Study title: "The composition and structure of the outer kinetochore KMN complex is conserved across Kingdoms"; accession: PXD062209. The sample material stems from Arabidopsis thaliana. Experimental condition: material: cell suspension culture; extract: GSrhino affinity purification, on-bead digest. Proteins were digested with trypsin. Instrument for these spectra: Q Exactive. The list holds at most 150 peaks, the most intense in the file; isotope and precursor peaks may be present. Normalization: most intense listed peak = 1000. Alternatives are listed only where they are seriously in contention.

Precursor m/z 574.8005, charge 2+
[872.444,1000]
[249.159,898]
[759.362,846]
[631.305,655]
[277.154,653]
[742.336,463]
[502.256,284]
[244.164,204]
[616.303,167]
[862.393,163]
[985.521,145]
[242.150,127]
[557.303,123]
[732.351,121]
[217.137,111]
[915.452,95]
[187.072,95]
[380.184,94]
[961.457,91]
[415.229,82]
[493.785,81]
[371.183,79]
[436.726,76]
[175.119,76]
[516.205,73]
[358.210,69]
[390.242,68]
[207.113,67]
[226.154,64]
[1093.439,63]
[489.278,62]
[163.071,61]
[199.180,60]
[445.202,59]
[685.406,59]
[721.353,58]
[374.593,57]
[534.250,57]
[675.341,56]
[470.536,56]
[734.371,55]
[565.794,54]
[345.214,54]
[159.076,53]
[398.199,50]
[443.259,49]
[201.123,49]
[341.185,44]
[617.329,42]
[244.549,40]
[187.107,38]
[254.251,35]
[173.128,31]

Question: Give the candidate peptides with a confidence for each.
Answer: YLIQESGNPK
Reliability: 0.99
Lower-ranked matches: n/a

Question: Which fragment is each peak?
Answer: 226.154 [y2-H2O] | 242.150 [IQ internal] | 244.164 [y2] | 249.159 [a2] | 277.154 [b2] | 341.185 [y3-NH3] | 358.210 [y3] | 371.183 [y7-H2O++] | 380.184 [y7++] | 390.242 [b3] | 398.199 [y4-NH3] | 415.229 [y4] | 436.726 [y8++] | 502.256 [y5] | 565.794 [parent-H2O++] | 631.305 [y6] | 734.371 [b6] | 742.336 [y7-NH3] | 759.362 [y7] | 872.444 [y8] | 985.521 [y9]

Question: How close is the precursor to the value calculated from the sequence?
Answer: The m/z calculates to 574.8009, so the error is -0.8 ppm.

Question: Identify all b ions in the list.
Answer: b2, b3 and b6.

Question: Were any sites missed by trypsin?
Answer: No, none.

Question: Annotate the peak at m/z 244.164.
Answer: m/z 244.164: y2, the last 2 residues (PK), charge 1+.